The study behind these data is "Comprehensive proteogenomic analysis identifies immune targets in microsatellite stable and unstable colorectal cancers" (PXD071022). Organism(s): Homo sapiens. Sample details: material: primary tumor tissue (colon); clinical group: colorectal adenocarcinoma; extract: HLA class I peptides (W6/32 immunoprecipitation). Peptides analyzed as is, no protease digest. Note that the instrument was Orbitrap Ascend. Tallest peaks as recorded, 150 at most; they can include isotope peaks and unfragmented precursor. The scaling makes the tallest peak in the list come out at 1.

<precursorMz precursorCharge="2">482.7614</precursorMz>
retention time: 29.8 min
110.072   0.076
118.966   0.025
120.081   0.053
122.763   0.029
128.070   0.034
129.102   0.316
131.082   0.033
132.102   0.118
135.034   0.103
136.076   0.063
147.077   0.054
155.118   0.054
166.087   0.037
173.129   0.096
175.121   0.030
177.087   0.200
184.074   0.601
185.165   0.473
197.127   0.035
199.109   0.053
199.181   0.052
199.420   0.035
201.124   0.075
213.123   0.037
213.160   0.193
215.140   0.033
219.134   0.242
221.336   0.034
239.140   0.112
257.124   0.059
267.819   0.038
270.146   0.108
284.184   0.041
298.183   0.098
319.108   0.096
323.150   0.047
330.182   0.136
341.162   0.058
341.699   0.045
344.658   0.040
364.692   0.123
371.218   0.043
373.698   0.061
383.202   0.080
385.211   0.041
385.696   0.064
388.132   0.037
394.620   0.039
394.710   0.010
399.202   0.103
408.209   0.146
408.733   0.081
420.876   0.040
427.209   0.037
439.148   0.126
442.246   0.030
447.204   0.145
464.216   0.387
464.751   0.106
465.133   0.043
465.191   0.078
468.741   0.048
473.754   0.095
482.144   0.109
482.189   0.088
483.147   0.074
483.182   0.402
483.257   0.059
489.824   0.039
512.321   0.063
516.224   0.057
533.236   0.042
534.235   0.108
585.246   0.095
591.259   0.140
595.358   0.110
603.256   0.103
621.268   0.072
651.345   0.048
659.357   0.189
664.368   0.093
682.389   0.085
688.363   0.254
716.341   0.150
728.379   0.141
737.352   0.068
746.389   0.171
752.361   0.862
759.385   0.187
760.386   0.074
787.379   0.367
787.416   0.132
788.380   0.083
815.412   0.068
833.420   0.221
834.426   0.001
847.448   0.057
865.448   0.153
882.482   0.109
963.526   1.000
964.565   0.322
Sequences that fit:
1. VLKGGGM[+15.9949]SSL (confidence 99%)
Modifications: oxidation on M7; Chemical formula: C40H73N11O14S; Precursor mass error: +2.4 ppm; Share of listed intensity explained: 33%; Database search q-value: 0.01; Species: Homo sapiens; Observed mass: 963.508 Da; Residues whose order the peaks leave open: K3-G6
Fragment matches:
y1: 132.102
y2: 219.134
y8: 752.361
y9: 865.448
b2: 213.160
b6: 512.321
b7: 659.357
b7 2+: 330.182
b8: 746.389
b8 2+: 373.698
b9: 833.420
y2-H2O: 201.124
y8-CH4SO: 688.363
b7-CH4SO: 595.358
b8-CH4SO: 682.389
b8-H2O: 728.379
b8-H2O 2+: 364.692
b9-H2O: 815.412
b9-H2O 2+: 408.209
a2: 185.165
parent-H2O 2+: 473.754
int GGGM[+15.9949]: 319.108
b9 13C: 834.426